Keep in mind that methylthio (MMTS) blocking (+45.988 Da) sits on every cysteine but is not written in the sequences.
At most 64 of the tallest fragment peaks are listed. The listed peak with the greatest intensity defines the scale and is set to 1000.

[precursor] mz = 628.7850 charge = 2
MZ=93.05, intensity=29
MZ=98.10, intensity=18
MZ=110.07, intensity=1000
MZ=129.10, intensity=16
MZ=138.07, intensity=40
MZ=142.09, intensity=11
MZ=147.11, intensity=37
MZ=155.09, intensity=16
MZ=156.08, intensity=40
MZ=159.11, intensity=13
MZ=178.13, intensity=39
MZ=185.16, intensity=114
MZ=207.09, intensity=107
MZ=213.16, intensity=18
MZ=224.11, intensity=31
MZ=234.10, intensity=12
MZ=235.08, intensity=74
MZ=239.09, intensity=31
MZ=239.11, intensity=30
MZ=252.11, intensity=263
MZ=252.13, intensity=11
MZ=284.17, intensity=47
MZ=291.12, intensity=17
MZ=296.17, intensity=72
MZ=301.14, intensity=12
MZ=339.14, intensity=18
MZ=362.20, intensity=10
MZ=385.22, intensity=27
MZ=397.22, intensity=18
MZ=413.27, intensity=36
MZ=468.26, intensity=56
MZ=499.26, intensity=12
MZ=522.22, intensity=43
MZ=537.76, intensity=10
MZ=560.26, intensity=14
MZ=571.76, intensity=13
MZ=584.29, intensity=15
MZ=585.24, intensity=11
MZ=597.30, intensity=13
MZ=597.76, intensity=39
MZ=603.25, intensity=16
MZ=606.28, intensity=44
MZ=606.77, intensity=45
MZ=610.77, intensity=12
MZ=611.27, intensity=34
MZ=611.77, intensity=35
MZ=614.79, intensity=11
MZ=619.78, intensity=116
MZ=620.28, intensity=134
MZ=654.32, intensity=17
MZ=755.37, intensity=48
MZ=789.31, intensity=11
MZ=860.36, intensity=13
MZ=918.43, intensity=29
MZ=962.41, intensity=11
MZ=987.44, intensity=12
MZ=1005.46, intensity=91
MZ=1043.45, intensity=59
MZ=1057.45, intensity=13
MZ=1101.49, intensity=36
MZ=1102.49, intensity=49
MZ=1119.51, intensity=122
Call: no confident match
Neutral mass: 1255.555 Da

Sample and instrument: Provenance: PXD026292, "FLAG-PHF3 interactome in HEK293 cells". Biological source: Homo sapiens. Sample conditions: strain: HEK293T; material: cells (anti-FLAG immunoprecipitate); treatment: empty vector control; time: 48 h after transfection; extract: glycine eluate, trypsin digest. Digestion protease: trypsin. Note that the data were acquired on Q Exactive with HCD fragmentation.